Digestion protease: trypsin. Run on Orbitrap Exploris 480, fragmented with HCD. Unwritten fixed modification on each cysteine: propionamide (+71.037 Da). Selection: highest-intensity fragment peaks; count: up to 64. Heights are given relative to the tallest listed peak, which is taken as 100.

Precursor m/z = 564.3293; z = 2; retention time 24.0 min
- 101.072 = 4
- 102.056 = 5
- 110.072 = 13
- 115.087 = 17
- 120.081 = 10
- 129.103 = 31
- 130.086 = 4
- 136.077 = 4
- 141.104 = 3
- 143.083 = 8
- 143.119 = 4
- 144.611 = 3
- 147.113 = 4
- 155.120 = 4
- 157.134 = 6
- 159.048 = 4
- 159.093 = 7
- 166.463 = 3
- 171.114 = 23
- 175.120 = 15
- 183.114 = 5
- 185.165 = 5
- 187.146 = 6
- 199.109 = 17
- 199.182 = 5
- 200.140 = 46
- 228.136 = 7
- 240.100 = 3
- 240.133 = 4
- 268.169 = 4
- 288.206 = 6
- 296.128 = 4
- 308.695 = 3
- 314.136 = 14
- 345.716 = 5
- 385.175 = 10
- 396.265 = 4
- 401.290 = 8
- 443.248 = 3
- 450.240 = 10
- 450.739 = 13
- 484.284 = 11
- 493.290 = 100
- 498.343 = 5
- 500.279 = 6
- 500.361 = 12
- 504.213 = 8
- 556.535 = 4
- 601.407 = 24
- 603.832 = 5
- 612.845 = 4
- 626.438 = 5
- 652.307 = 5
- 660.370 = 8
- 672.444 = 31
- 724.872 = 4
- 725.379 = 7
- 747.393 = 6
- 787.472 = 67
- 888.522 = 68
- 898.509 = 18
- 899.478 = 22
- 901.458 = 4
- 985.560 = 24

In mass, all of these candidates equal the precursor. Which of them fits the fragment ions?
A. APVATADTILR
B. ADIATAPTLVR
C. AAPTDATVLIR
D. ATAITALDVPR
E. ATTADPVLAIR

C - AAPTDATVLIR. Series b and y, matched ions: 4 for A, 1 for B, 11 for C, 1 for D and 2 for E.

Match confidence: confident
Fragment matches: y1 (175.120), y2 (288.206), y3 (401.290), y4 (500.361), y5 (601.407), y6 (672.444), y7 (787.472), y8 (888.522), y9^2 (493.290), b2 (143.083), b3 (240.133), y9-H2O^2 (484.284), a2 (115.087), internal-PT-CO (171.114), internal-PT (199.109), internal-PTD-H2O (296.128), internal-PTD (314.136), internal-APTD (385.175)